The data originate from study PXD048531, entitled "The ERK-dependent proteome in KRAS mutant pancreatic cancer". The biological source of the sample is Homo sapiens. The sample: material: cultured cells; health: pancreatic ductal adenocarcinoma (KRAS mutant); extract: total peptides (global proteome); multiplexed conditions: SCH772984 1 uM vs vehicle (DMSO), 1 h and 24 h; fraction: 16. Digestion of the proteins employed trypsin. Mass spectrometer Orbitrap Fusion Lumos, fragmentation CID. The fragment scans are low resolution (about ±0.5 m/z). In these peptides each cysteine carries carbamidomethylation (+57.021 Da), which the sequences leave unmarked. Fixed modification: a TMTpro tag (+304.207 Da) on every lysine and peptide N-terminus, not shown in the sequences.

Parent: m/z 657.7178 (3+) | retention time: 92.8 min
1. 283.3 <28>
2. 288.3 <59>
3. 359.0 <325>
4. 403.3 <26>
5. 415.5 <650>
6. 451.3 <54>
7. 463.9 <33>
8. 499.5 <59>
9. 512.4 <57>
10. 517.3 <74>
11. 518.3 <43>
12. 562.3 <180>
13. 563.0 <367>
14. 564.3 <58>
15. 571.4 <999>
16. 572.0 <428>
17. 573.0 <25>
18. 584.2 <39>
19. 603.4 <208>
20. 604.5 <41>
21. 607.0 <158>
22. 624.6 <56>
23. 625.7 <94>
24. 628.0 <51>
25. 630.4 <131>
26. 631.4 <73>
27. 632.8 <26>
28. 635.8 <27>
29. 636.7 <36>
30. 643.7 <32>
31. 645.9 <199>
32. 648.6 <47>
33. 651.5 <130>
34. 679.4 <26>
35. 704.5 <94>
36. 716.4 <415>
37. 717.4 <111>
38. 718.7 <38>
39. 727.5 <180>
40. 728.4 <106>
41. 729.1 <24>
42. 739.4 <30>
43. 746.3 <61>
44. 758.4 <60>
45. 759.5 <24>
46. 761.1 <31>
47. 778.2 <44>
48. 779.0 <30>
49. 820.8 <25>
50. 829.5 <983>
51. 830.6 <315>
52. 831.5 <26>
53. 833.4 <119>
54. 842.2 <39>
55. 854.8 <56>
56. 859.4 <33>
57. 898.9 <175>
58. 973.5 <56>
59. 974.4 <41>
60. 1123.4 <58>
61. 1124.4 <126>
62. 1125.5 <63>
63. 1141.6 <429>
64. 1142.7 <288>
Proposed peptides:
  ALNLLPANTQINDIR via the M+1 peak [fairly high]
  M(+15.99)HQLLQALHQK [very low]
The fragments do not clearly separate these candidates.
PTMs: only the fixed ones
Bond coverage: 11 of 14
Neutral mass: 1970.132 Da (M+1 peak)
Stretches of unproven order: A1-N3, P6-A7
Peak identities (best match): y2 288.3, b4²⁺ 359.0, y3 403.3, b5²⁺ 415.5, b7²⁺ 499.5, y4 517.3, y10-H2O²⁺ 562.3, y10²⁺ 571.4, b3 603.4, b3+i 604.5, b9²⁺ 607.0, y11²⁺ 628.0, y5 630.4, precursor-H2O³⁺ 651.5, b4 716.4, b4+i 717.4, b11²⁺ 727.5, y6 758.4, y6+i 759.5, b5 829.5, b5+i 830.6, b13²⁺ 842.2, y7 859.4, b14²⁺ 898.9, y8 973.5, y8+i 974.4, y10 1141.6, y10+i 1142.7